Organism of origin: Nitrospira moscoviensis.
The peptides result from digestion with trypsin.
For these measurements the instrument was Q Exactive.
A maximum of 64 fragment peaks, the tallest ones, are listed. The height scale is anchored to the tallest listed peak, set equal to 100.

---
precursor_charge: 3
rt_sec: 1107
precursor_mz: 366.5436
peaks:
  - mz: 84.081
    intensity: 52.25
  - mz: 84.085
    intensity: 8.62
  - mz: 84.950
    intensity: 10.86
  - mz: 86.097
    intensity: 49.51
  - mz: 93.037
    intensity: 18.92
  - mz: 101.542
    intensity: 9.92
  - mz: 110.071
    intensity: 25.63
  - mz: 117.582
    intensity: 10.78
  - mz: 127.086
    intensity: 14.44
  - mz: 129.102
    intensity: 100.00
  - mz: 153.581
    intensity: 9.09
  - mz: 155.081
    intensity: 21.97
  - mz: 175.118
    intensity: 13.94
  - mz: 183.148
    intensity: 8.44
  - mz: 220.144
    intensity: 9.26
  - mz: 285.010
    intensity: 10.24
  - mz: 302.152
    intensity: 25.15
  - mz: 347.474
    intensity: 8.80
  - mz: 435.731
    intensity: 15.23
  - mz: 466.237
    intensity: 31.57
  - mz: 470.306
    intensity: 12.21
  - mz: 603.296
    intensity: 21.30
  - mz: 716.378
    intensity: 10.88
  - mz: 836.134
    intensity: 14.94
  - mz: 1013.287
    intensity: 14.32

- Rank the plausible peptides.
  VKGPIHFGSR (prob. 0.98)

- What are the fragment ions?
  84.081: imm. K-NH3, 86.097: imm. L/I, 466.237: y4, 110.071: imm. H, 302.152: y5^2, 603.296: y5, 435.731: y8^2, 175.118: y1, 716.378: y6